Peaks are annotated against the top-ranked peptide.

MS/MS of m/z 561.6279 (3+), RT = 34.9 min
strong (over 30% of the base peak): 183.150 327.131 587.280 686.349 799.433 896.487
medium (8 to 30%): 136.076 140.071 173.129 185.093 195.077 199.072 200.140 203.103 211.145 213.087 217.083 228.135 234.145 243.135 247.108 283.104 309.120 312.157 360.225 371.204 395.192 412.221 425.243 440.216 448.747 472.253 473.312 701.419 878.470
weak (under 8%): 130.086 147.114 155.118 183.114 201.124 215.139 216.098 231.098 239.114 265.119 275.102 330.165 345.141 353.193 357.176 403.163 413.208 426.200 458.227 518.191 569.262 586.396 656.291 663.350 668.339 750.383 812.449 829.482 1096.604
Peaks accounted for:
| m/z | ion |
|---|---|
| 147.114 | y1 |
| 234.145 | y2 |
| 371.204 | y3 |
| 472.253 | y4 |
| 587.280 | y5 |
| 686.349 | y6 |
| 799.433 | y7 |
| 896.487 | y8 |
| 448.747 | y8 2+ |
| 231.098 | b2 |
| 345.141 | b3 |
| 458.227 | b4 |
| 130.086 | y1-NH3 |
| 353.193 | y3-H2O |
| 668.339 | y6-H2O |
| 878.470 | y8-H2O |
| 213.087 | b2-H2O |
| 327.131 | b3-H2O |
| 440.216 | b4-H2O |
| 569.262 | b5-H2O |
| 656.291 | b6-H2O |
| 203.103 | a2 |
| 173.129 | int(SL-CO) |
| 183.114 | int(SL-H2O) |
| 183.150 | int(LP-CO) |
| 199.072 | int(ES-H2O) |
| 200.140 | int(NL-CO) |
| 201.124 | int(SL) |
| 211.145 | int(LP) |
| 215.139 | int(LE-CO) |
| 216.098 | int(TN) |
| 217.083 | int(ES) |
| 228.135 | int(NL) |
| 239.114 | int(TH) |
| 243.135 | int(LE) |
| 312.157 | int(LES-H2O) |
| 330.165 | int(LES) |
| 357.176 | int(NLE) |
| 425.243 | int(PLVD) |
| 663.350 | int(PLVDTH) |
Proposed sequence: ETNLESLPLVDTHSK
Probability correct: 0.99
Formula: C72H119N19O27; Monoisotopic mass: 1681.8523 Da; Bond coverage: 11 of 14; Protein's organism: Mus musculus
Likely interfering peptide: EYQDLLNVK, 2+, precursor 561.30. Ions: y3 360.225, y4 473.312, y5 586.396, y6 701.419, y7 829.482

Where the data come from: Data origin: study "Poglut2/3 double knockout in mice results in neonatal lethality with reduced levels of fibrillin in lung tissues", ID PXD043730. The sample under study is from Mus musculus. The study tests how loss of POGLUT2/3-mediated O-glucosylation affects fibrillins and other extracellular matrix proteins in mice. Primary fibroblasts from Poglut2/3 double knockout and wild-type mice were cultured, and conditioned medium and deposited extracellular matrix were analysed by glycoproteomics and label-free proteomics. The proteins were cleaved with trypsin. Spectra were acquired by HCD fragmentation; the instrument was Q Exactive.